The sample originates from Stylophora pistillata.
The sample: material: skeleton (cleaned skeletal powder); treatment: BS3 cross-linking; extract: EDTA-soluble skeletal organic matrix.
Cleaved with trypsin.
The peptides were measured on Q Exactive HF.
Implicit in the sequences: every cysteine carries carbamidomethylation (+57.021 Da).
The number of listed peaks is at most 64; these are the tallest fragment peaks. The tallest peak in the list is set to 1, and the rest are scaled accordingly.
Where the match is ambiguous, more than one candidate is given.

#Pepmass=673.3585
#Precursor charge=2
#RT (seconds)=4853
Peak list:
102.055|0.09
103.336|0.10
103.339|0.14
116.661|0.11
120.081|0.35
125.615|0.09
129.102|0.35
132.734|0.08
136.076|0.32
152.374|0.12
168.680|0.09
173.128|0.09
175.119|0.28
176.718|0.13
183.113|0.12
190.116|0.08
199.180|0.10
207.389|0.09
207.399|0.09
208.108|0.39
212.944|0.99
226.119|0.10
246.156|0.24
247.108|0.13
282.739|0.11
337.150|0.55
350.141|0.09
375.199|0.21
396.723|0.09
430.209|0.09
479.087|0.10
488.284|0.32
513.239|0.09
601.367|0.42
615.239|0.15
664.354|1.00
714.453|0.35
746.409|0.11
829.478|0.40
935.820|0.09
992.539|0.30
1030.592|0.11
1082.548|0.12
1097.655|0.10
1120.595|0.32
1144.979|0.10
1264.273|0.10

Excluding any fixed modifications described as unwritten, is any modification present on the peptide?
Yes. Present: deamidation on N5.

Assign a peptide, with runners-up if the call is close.
QPQYN(deam)LLIEAR - near certain

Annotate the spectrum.
102.055 is imm. E, 136.076 is imm. Y, 175.119 is y1, 208.108 is b2-H2O, 226.119 is b2, 246.156 is y2, 337.150 is b3-NH3, 375.199 is y3, 488.284 is y4, 601.367 is y5, 615.239 is b5-NH3, 664.354 is p-H2O^2, 714.453 is y6, 829.478 is y7, 992.539 is y8, 1082.548 is b9-H2O, 1120.595 is y9

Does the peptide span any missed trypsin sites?
Zero missed sites.